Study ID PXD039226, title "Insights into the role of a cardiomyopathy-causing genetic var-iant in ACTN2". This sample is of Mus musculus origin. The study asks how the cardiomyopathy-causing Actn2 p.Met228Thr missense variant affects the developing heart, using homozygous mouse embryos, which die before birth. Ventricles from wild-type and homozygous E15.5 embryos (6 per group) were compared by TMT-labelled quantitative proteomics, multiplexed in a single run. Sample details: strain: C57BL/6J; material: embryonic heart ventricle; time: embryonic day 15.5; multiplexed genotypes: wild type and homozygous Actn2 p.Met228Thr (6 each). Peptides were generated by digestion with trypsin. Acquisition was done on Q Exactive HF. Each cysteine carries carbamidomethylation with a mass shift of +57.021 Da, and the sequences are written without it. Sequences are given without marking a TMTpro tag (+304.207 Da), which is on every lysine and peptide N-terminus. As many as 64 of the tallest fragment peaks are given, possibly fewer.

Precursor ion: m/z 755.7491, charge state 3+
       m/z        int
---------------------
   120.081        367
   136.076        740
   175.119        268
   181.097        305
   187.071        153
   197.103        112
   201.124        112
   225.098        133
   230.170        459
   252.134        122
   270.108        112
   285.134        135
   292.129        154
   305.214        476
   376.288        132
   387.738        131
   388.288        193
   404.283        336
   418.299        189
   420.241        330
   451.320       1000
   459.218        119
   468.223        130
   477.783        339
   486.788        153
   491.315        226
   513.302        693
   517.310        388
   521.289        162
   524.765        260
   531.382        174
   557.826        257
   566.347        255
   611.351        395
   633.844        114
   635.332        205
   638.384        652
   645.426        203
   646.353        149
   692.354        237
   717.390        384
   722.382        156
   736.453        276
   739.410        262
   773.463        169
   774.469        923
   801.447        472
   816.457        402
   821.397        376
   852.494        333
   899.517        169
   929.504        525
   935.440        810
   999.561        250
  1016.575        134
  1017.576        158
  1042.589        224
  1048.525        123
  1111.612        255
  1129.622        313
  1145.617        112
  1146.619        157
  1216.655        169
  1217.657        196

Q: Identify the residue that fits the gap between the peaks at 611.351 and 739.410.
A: The gap comes to 128.059. The residue that fits is glutamine (Q), residue mass 128.059.

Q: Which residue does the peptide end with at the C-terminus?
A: Lysine, i.e. K.

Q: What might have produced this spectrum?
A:
1) VSFYQLSHFLQCK (99%)

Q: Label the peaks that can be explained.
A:
m/z 451.320: y(1)
m/z 611.351: y(2)
m/z 739.410: y(3)
m/z 852.494: y(4)
m/z 999.561: y(5)
m/z 404.283: b(1)
m/z 491.315: b(2)
m/z 638.384: b(3)
m/z 801.447: b(4)
m/z 929.504: b(5)
m/z 1042.589: b(6)
m/z 1129.622: b(7)
m/z 633.844: b(8)^2
m/z 722.382: y(3)-NH3
m/z 1111.612: b(7)-H2O
m/z 376.288: a(1)
m/z 120.081: immonium F
m/z 136.076: immonium Y
m/z 305.214: tag ion

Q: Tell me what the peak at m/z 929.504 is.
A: For m/z 929.504, the assignment is b(5): the first 5 residues (VSFYQ), charge 1+.